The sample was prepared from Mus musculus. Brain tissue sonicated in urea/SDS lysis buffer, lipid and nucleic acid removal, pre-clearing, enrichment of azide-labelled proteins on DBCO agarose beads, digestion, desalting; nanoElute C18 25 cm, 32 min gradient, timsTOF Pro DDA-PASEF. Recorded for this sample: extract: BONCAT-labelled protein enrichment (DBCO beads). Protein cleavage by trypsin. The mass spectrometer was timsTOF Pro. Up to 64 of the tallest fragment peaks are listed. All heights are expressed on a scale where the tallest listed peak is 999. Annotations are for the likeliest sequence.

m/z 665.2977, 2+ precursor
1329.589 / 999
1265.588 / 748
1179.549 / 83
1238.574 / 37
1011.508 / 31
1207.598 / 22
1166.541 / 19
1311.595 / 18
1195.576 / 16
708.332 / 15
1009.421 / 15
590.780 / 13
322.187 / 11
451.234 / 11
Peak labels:
| m/z | ion |
|---|---|
| 322.187 | y_2 |
| 451.234 | y_3 |
| 708.332 | y_5 |
| 1011.508 | y_7 |
| 1329.589 | prec |
Possible sequences: {"(ac)-M(ox)EFRQEEFR": "90%"}
Formula: C57H84N16O19S
Theoretical neutral mass: 1328.5819 Da
Error: -0.8 ppm
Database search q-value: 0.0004
Source protein: Vesicular glutamate transporter 1 (Slc17a7, Q3TXX4)
Residues: 1-9
Species: Mus musculus